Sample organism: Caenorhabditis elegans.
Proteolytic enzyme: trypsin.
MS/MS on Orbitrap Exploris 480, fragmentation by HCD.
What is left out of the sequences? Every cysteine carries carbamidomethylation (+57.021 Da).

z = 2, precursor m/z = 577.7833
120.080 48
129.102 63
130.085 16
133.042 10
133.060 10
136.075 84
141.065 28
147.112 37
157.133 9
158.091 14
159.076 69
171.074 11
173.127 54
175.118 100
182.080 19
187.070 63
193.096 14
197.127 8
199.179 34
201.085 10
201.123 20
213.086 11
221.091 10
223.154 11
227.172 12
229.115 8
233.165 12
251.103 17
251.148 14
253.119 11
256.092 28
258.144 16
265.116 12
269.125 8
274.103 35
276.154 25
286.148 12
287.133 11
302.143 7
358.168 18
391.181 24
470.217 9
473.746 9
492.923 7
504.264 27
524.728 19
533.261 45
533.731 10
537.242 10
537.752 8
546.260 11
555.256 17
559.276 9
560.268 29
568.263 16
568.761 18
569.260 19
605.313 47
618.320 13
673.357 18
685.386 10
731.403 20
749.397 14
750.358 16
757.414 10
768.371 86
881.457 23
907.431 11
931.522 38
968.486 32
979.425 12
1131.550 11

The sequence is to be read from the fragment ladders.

The neutral mass of the precursor (m/z 577.7833, 2+) is 1153.552 Da.

For the y series, read from the C-terminus and start from water plus a proton (19.018):
y1 147.112: +128.094 = K
y2 276.154: +129.042 = E
y3 391.181: +115.027 = D
y4 504.264: +113.083 = L/I
y5 605.313: +101.049 = T
y6 768.371: +163.058 = Y
y7 881.457: +113.086 = L/I
y8 968.486: +87.029 = S
MH+ exceeds the last y ion by 186.07, corresponding to tentatively W, or A + D, or E + G, order unknown

b ions, from the N-terminus, starting at a proton (1.007):
b? 187.070: +186.063 = tentatively W, or A + D, or E + G, order unknown
b? 274.103: +87.033 = S

Sequence with mass gaps: <gap 186.063>SLYTLDEK. Mass does not tell L from I, so L stands for either.

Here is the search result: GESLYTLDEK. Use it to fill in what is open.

186.063 = GE (calculated 186.064)
Its calculated mass is 1153.550 Da, and the precursor gives 1153.552.

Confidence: 0.99
Fragment assignments:
  129.102 y1-H2O
  130.085 y1-NH3
  136.075 immonium Y
  147.112 y1
  159.076 a2
  187.070 b2
  256.092 b3-H2O
  258.144 y2-H2O
  274.103 b3
  276.154 y2
  391.181 y3
  504.264 y4
  569.260 parent-NH3^2+
  605.313 y5
  750.358 y6-H2O
  768.371 y6
  881.457 y7
  968.486 y8